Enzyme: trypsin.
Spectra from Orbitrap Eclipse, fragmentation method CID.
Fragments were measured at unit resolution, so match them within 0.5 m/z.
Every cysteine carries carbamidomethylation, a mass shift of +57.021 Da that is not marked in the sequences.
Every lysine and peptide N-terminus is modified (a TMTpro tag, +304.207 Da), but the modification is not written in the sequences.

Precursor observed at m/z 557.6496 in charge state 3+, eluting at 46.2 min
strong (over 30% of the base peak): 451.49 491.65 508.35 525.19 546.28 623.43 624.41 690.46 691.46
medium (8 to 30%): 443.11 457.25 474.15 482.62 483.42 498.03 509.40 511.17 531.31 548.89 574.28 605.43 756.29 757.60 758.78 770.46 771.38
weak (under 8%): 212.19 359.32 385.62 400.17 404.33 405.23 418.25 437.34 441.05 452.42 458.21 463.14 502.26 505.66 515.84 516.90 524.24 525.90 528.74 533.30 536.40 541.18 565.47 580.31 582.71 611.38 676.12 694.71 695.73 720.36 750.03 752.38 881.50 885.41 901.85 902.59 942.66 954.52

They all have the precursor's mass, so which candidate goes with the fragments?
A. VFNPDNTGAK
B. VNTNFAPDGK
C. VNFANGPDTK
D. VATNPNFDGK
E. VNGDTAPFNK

D; VATNPNFDGK. b and y ion matches: 2 for A, 5 for B, 2 for C, 10 for D and 8 for E.

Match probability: 99%
Fragment assignments: 404.33 -> b1 | 443.11 -> y5++ | 451.49 -> b6++ or y1 | 491.65 -> y6++ | 508.35 -> y2 | 509.40 -> y2 isotope | 525.19 -> b7++ | 605.43 -> y3-H2O | 623.43 -> y3 | 690.46 -> b4 | 770.46 -> y4 | 771.38 -> y4 isotope